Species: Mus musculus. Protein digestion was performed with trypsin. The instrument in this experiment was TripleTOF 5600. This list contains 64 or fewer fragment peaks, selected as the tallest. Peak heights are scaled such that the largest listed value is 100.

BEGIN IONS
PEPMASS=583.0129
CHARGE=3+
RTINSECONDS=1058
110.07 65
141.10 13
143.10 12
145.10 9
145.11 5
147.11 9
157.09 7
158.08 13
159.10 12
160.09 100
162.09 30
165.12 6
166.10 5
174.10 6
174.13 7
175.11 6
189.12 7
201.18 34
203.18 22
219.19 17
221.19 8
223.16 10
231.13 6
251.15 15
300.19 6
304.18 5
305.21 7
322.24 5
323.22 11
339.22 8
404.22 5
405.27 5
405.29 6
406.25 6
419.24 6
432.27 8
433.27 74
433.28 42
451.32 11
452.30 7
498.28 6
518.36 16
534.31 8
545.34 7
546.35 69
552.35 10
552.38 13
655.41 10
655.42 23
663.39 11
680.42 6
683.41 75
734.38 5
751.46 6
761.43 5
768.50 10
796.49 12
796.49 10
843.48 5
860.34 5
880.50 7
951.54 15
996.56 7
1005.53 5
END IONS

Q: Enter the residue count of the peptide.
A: 10 residues in total.

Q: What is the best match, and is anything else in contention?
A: (itraq8)-QLHLAEAQTK(itraq8)
Conf.: 0.99
Next best: nothing close

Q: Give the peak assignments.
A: {"immonium H": 110.07, "internal-LH-CO": 223.16, "internal-LH": 251.15, "whole tag": 305.21, "a1": 405.27, "b1": 433.27, "a2": 518.36, "b7^2": 534.31, "b2": 546.35, "a3": 655.42, "y3-NH3": 663.39, "y3": 680.42, "b3": 683.41, "y4": 751.46, "a4": 768.50, "b4": 796.49, "y5": 880.50, "y6": 951.54}

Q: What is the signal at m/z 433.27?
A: The ion b1 accounts for m/z 433.27: the first residue (Q), charge 1+.

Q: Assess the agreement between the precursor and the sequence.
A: Calc. m/z 583.0156, error -4.6 ppm.